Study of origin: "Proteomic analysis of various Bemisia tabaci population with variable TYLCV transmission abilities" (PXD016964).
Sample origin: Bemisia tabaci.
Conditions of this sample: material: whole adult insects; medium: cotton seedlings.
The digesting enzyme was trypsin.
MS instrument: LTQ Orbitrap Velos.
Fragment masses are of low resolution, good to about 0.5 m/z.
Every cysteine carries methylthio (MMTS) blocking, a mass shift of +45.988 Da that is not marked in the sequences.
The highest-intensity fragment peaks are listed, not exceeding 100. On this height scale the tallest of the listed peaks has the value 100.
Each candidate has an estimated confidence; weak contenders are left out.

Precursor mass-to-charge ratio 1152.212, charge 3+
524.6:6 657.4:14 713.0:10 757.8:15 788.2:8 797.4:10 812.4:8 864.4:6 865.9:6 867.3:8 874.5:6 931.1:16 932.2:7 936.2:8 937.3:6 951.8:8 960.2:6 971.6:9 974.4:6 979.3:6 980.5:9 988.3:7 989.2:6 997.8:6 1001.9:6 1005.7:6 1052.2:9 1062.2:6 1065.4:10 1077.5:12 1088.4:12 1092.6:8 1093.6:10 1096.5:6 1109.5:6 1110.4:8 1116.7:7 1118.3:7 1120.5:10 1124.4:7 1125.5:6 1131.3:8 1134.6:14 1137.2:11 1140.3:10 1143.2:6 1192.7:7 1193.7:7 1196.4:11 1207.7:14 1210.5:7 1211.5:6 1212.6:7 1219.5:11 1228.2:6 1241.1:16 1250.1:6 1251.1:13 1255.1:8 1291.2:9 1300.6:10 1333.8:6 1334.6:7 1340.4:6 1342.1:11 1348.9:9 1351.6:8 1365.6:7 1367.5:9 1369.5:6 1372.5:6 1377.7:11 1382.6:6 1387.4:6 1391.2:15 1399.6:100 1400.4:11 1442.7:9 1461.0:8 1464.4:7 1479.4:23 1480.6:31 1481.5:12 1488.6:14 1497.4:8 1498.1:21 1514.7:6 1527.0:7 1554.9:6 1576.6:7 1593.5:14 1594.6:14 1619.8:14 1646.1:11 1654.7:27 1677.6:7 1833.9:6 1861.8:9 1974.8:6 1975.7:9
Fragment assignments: 657.4 is y6; 874.5 is b15++; 931.1 is b16++; 971.6 is y17++; 974.4 is y9; 988.3 is b17++; 1077.5 is b9-H2O; 1088.4 is y10; 1109.5 is b19-H2O++; 1219.5 is y11; 1241.1 is b21++; 1348.9 is b23++; 1365.6 is y12-NH3; 1382.6 is y12; 1399.6 is b24++; 1442.7 is b12; 1479.4 is y13; 1488.6 is b26-H2O++; 1498.1 is b26++; 1576.6 is y14-H2O; 1654.7 is b29++; 1975.7 is b17
Candidate: SILMCRPTFFTVAYAIN[Deamidated]PYMNTDTPVDQAK, 0.40; SILMCR[Deamidated]PTFFTVAYAINPYMNTDTPVDQAK, 0.15
These differ only in where the modification sits.
Observed mass: 3453.614 Da